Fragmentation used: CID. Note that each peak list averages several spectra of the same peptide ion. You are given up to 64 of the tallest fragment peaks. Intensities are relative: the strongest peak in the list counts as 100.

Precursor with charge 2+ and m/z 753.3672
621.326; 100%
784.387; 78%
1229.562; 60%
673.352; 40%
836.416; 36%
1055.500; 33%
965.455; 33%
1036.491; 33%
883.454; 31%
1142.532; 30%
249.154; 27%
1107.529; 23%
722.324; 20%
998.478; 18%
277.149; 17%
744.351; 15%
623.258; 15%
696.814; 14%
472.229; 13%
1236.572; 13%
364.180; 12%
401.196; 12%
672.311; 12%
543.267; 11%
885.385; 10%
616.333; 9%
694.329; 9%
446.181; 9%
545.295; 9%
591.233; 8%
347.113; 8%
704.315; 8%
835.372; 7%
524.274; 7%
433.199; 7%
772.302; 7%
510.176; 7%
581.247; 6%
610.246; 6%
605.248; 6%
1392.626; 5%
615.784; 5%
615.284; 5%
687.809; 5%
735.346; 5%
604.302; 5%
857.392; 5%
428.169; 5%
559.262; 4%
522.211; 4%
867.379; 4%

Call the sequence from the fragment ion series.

The precursor's neutral mass is 1504.720 Da, given m/z 753.3672 and charge 2+.

For the y series, read from the C-terminus and start from water plus a proton (19.018):
y? 524.274: +505.256 = an unresolved gap
y? 621.326: +97.052 = P
y? 784.387: +163.061 = Y
y? 883.454: +99.067 = V
y? 998.478: +115.024 = D
y? 1055.500: +57.022 = G
y? 1142.532: +87.032 = S
y? 1229.562: +87.030 = S
y? 1392.626: +163.064 = Y
Step from the last y ion to MH+: 113.10 = L/I

The b ions, taken from the N-terminus, build up from a proton (1.007):
b2 277.149: +276.142 = a gap that fits L/I + Y (order open)
b3 364.180: +87.031 = S
b? 623.258: +259.078 = an unresolved gap
b? 722.324: +99.066 = V
b? 885.385: +163.061 = Y

So far the sequence reads LYSSGDVYP[505.256], with masses in place of the unread parts. L = Leu or Ile.

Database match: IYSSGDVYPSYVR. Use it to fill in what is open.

505.256 Da is SYVR, whose residues add up to 505.265.
Whole peptide: calculated 1504.720 Da, measured 1504.720.

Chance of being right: 99%
Fragment annotation:
621.33,y5
784.39,y6
1229.56,y11
1055.50,y9
883.45,y7
1142.53,y10
249.15,a2
722.32,b7
998.48,y8
277.15,b2
744.35,p-H2O++
623.26,b6
696.81,y12++
364.18,b3
885.39,b8
694.33,a7
347.11,internal SSGD
704.32,b7-H2O
524.27,y4
433.20,b4-H2O
605.25,b6-H2O
1392.63,y12
615.78,y11++ iso1
615.28,y11++
687.81,y12-H2O++
604.30,y5-NH3
857.39,a8
867.38,b8-H2O